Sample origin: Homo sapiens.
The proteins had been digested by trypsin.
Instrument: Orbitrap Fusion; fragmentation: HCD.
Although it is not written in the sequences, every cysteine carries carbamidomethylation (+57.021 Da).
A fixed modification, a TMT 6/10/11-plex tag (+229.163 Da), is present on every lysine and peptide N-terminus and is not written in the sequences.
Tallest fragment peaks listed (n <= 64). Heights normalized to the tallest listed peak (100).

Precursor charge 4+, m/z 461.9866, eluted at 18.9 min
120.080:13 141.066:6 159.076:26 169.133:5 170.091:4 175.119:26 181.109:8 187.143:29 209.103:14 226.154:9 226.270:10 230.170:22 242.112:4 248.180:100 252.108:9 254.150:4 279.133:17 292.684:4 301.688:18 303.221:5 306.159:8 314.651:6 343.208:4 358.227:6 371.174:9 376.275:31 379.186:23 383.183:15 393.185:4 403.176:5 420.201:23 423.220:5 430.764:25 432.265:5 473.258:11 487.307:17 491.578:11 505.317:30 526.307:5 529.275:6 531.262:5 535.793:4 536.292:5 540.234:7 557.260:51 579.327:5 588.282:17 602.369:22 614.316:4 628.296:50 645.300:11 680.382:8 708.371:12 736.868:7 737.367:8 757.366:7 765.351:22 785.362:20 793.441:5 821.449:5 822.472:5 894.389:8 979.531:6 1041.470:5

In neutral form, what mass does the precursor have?
1843.917 Da; that is (m/z − 1.00728) times 4.

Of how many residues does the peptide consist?
It has 14 residues.

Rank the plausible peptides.
TGTITTFEHAHNMR (secure)

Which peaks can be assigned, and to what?
557.260 = y4, 628.296 = y5, 175.119 = y1, 420.201 = y3, 602.369 = b4, 230.170 = tag ion, 765.351 = y6, 279.133 = y4++, 383.183 = y6++, 120.080 = Imm-F, 894.389 = y7, 306.159 = y2, 540.234 = y4-NH3, 314.651 = y5++, 1041.470 = y8, 403.176 = y3-NH3, 303.221 = a1

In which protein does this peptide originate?
Elongation factor 2 (EEF2, P13639), residues 482 to 495.

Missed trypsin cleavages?
No, none.

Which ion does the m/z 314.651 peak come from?
Assignment for m/z 314.651: y5++, i.e. the last 5 residues (AHNMR), charge 2+.